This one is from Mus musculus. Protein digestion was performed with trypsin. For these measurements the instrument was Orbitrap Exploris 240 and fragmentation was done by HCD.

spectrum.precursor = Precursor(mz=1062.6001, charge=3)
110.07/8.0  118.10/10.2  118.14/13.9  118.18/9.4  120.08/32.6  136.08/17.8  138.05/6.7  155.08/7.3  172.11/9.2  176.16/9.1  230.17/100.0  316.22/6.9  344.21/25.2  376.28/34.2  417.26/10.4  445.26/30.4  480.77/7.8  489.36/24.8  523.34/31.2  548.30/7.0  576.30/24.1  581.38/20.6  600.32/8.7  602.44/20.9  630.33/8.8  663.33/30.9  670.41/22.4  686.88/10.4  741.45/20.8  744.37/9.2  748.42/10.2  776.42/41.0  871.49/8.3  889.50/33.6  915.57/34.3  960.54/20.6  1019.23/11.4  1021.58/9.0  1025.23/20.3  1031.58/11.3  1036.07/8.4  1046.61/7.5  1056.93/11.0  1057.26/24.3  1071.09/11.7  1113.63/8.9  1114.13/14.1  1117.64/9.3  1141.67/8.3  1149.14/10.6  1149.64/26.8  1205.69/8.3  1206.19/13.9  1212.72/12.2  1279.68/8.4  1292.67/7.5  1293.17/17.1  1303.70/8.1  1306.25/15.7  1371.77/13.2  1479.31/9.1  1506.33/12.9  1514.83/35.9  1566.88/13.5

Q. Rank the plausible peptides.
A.
  (tmt)-NTMSLLAANNLLAGLRGEAMPSELK(tmt)L 99%

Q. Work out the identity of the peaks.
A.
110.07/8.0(?)  118.10/10.2(?)  118.14/13.9(?)  118.18/9.4(?)  120.08/32.6(?)  136.08/17.8(?)  138.05/6.7(?)  155.08/7.3(?)  172.11/9.2(?)  176.16/9.1(?)  230.17/100.0(whole tag)  316.22/6.9(a1)  344.21/25.2(b1)  376.28/34.2(?)  417.26/10.4(a2)  445.26/30.4(b2)  480.77/7.8(?)  489.36/24.8(y2)  523.34/31.2(?)  548.30/7.0(a3)  576.30/24.1(b3)  581.38/20.6(?)  600.32/8.7(?)  602.44/20.9(y3)  630.33/8.8(?)  663.33/30.9(b4)  670.41/22.4(?)  686.88/10.4(?)  741.45/20.8(?)  744.37/9.2(?)  748.42/10.2(a5)  776.42/41.0(b5)  871.49/8.3(b6-H2O)  889.50/33.6(b6)  915.57/34.3(y6)  960.54/20.6(b7)  1019.23/11.4(?)  1021.58/9.0(?)  1025.23/20.3(?)  1031.58/11.3(b8)  1036.07/8.4(?)  1046.61/7.5(y7)  1056.93/11.0(precursor-NH3+++)  1057.26/24.3(precursor-NH3+++ isotope)  1071.09/11.7(?)  1113.63/8.9(y19++)  1114.13/14.1(y19++ isotope)  1117.64/9.3(y8)  1141.67/8.3(?)  1149.14/10.6(y20++)  1149.64/26.8(y20++ isotope)  1205.69/8.3(y21++)  1206.19/13.9(y21++ isotope)  1212.72/12.2(?)  1279.68/8.4(?)  1292.67/7.5(b23++)  1293.17/17.1(b23++ isotope)  1303.70/8.1(y10)  1306.25/15.7(?)  1371.77/13.2(?)  1479.31/9.1(?)  1506.33/12.9(?)  1514.83/35.9(?)  1566.88/13.5(?)

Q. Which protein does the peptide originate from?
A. Glyoxylate reductase/hydroxypyruvate reductase (Grhpr, Q91Z53), residues 303 to 328.